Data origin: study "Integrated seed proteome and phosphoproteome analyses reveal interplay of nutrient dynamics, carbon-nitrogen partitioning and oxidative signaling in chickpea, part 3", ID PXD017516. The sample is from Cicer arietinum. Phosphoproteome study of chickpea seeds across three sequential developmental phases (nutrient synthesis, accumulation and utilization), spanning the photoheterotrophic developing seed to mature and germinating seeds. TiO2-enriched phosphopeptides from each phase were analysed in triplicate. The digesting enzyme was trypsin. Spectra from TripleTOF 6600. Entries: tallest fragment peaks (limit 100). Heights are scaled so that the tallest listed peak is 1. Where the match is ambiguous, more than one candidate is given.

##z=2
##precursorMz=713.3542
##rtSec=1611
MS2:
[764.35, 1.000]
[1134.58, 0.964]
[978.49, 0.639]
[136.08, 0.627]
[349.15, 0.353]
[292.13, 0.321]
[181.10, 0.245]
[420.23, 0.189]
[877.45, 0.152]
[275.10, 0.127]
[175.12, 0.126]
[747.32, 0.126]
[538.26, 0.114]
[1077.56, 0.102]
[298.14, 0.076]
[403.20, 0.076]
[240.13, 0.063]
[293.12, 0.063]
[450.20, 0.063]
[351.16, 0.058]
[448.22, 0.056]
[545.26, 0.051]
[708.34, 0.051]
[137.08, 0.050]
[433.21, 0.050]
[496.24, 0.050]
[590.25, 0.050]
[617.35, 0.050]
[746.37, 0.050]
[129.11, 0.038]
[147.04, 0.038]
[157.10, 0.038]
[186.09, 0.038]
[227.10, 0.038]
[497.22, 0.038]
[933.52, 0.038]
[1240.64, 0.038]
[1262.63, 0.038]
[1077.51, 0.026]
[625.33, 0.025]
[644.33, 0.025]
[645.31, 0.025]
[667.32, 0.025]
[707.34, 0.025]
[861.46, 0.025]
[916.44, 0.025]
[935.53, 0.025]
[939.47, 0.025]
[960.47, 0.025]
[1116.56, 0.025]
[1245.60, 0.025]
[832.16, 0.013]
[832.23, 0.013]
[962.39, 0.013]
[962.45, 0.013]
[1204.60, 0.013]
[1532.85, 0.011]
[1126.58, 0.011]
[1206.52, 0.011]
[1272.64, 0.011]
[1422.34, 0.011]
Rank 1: YQGVTIPEAYER
Confidence: firm
Mods: none | Precursor mass error: +0.2 ppm | Share of listed intensity explained: 80% | Bonds covered: 9 of 11 | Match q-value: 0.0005 | Source protein: Glucose-6-phosphate 1-dehydrogenase (LOC101495934, A0A1S2XHT7) | Protein positions: 433-444 | Species: Cicer arietinum
Marked peaks: 175.12: y1; 538.26: y4; 667.32: y5; 764.35: y6; 877.45: y7; 978.49: y8; 1077.56: y9; 1134.58: y10; 1262.63: y11; 292.13: b2; 349.15: b3; 448.22: b4; 450.20: y3-NH3; 747.32: y6-NH3; 960.47: y8-H2O; 1116.56: y10-H2O; 1245.60: y11-NH3; 275.10: b2-NH3; 644.33: b6-H2O; 645.31: b6-NH3; 420.23: a4; 157.10: int. GV; 186.09: int. QG; 227.10: int. PE; 590.25: int. PEAYE; 129.11: imm. R; 136.08: imm. Y